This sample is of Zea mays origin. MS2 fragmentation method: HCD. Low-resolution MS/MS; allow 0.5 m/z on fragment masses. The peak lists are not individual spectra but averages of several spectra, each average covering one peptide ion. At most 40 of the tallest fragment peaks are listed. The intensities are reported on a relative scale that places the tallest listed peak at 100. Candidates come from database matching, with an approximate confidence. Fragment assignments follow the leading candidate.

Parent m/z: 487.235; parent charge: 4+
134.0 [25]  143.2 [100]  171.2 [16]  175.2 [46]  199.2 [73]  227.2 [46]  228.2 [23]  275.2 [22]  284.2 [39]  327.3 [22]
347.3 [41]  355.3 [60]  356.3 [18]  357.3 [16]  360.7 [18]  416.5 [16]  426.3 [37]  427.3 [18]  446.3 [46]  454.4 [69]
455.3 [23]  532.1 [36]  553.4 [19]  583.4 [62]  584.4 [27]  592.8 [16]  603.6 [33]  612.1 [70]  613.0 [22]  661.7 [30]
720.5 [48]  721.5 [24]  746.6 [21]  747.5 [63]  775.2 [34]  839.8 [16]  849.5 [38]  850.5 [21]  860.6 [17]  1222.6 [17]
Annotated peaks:
a2: 143.2
b2: 171.2
y1: 175.2
y3: 347.3
y9+++: 355.3
y6++: 360.7
a5: 426.3
y4: 446.3
b5: 454.4
b5 iso1: 455.3
y9++: 532.1
b16+++: 553.4
y5: 583.4
y5 iso1: 584.4
y16+++: 592.8
y10++: 612.1
y11++: 661.7
y6: 720.5
y6 iso1: 721.5
y14++: 775.2
y15++: 839.8
y7: 849.5
y7 iso1: 850.5
Match: GIPEGAVVC(+57.02)N(+0.98)VEHHVGDR
Match confidence: 0.99
Other candidates: none in contention
Mods: carbamidomethylation on C9 and deamidation on N10